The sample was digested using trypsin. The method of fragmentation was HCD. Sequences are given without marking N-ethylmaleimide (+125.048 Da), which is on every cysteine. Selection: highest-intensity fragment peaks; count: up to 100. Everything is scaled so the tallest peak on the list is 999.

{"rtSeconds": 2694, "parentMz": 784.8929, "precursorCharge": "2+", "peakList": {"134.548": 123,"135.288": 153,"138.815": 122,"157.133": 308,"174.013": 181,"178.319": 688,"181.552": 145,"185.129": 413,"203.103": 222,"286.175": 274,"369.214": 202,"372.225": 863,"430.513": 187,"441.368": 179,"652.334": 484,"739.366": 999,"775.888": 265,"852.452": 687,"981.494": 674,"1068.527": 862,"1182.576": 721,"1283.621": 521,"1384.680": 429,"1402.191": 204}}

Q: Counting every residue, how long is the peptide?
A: Length: 15 residues.

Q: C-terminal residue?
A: It is lysine (K).

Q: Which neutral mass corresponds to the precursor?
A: 1567.771 Da, where the mass equals 2 times (m/z − 1.00728).

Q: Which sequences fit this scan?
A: IATTNSEISGTFEAK [near certain]

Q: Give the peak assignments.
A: y6 = 652.334 | y7 = 739.366 | y8 = 852.452 | y9 = 981.494 | y10 = 1068.527 | y11 = 1182.576 | y12 = 1283.621 | y13 = 1384.680 | b2 = 185.129 | b3 = 286.175 | b4-H2O = 369.214 | a2 = 157.133 | prec-H2O(2+) = 775.888 | int(TT) = 203.103